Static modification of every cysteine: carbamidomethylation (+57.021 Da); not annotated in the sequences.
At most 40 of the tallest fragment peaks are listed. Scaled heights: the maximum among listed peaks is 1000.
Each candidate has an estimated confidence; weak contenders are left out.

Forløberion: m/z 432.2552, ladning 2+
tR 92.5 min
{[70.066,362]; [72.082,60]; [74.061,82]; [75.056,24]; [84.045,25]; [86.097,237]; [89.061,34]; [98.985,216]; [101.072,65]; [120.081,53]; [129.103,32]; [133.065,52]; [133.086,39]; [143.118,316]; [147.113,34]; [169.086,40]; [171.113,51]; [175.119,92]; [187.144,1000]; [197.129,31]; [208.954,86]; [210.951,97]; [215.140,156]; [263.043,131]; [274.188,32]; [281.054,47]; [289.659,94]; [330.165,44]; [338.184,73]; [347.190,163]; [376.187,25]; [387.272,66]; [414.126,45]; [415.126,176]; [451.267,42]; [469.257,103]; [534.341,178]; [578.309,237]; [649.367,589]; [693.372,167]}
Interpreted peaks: 175.12 is y1+, 274.19 is y2+, 387.27 is y3+, 534.34 is y4+, 649.37 is y5+, 215.14 is b2+, 330.17 is b3+, 197.13 is b2-H2O+, 74.06 is a1+, 187.14 is a2+, 376.19 is internal LDF, 72.08 is immonium V, 86.10 is immonium L/I, 120.08 is immonium F
Hits:
1. TLDFLVR (0.99)
Modified residues: none
Calculated monoisotopic mass: 862.4913 Da
Error: +5.3 ppm
Explained intensity: 49%
Cleavages seen: 5 of 6
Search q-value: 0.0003
Order not shown by the fragments: T1-L2

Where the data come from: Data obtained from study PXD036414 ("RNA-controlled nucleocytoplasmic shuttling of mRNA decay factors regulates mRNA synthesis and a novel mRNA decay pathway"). Derived from Saccharomyces cerevisiae. Recorded for this sample: treatment: anti-FLAG pull-down (bait Xrn1-FLAG); extract: SDS-PAGE in-gel tryptic digest. The proteins had been digested by trypsin. The peptide ions were fragmented by HCD; the mass spectrometer was Q Exactive.